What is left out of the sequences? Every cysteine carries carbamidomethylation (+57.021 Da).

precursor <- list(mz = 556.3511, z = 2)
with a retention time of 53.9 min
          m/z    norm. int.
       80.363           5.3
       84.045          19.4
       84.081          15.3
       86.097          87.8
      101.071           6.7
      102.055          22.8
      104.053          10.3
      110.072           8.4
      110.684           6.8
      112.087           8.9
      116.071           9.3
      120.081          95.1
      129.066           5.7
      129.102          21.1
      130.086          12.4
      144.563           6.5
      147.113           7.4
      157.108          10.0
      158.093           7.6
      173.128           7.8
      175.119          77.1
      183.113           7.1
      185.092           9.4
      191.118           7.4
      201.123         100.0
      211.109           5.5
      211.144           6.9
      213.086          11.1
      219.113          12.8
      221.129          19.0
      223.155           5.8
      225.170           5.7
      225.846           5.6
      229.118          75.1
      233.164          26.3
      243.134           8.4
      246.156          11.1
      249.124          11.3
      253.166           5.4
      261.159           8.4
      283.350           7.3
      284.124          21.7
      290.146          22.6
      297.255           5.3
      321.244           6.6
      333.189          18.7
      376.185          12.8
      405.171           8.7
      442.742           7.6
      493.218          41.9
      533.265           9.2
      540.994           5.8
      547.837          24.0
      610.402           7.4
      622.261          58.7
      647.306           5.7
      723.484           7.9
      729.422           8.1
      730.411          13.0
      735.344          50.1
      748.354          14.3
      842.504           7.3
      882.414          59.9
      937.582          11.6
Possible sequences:
1) RLLVQIVDR: very strong, 99%
PTMs: none
Intensity explained: 27%
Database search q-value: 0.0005
Protein's organism: Dicentrarchus labrax
Residues whose order the peaks leave open: R1-L2, V4-Q5
Explained peaks: {"175.119": "y1", "290.146": "y2", "729.422": "y6", "842.504": "y7", "610.402": "b5", "723.484": "b6", "937.582": "b8", "157.108": "y1-H2O", "158.093": "y1-NH3", "253.166": "b2-NH3", "233.164": "b4-NH3++", "547.837": "precursor-NH3++", "84.045": "Q-NH3 immonium", "86.097": "L/I immonium", "101.071": "Q immonium", "112.087": "R-NH3 immonium"}
Further peaks fit a co-eluting peptide: TFTTQETITNAESAR, 3+, precursor 557.27. Ions: y2 246.156, b2 249.124, y3 333.189, y5 533.265, y6 647.306, y7 748.354

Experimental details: This sample is of Dicentrarchus labrax origin. Proteins were proteolysed with trypsin. Acquisition instrument: Q Exactive.